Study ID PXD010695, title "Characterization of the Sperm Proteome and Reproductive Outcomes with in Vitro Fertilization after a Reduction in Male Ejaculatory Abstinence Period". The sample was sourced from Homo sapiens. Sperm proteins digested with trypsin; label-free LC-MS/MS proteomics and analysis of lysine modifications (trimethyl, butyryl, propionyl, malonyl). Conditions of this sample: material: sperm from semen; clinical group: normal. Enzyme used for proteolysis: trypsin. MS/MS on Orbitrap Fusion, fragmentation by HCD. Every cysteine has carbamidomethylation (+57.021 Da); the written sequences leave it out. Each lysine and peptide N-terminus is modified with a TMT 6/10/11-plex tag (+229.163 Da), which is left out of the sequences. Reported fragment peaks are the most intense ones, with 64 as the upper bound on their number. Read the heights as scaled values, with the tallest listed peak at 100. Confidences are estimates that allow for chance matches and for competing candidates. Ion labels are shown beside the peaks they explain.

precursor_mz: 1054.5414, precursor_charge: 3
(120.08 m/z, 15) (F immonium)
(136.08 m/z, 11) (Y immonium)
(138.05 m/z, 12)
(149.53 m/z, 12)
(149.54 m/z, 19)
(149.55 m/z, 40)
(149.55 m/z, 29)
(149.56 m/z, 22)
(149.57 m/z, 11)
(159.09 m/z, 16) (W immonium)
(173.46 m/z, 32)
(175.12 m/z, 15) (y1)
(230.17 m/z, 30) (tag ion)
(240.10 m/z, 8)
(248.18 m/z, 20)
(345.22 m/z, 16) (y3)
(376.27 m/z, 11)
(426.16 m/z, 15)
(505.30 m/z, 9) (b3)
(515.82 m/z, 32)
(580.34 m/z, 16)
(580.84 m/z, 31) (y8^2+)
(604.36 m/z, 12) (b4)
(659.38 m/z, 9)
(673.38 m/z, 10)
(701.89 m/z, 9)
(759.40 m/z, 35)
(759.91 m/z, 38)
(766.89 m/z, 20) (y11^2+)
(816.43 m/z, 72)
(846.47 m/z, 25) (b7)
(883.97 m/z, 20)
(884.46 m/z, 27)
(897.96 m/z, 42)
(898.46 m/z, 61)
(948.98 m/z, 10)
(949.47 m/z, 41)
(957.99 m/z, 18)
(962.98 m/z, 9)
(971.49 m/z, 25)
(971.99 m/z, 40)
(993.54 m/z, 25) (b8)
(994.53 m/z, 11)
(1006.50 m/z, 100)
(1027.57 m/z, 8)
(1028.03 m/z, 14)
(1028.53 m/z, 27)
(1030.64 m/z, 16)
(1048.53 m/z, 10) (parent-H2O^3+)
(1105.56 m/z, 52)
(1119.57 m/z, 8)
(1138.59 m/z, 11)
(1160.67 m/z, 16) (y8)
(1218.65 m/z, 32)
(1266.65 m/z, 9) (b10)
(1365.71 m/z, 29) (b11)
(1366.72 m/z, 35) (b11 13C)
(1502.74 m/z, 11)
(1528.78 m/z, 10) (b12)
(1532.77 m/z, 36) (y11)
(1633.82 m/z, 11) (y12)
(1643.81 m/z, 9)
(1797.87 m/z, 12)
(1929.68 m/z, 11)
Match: AGFVGGQFWSVYTPCDTQNKDAVR
Estimated confidence: probable
Alternatives: none
Chemical formula: C136[13C]8H215N35[15N]2O41S | Theoretical neutral mass: 3160.5806 Da | Matched intensity: 26% | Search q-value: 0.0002 | Neutral mass: 3160.602 Da | Order not shown by the fragments: A1-F3, G5-Q7, W9-S10, P14-D16, T17-D21, A22-V23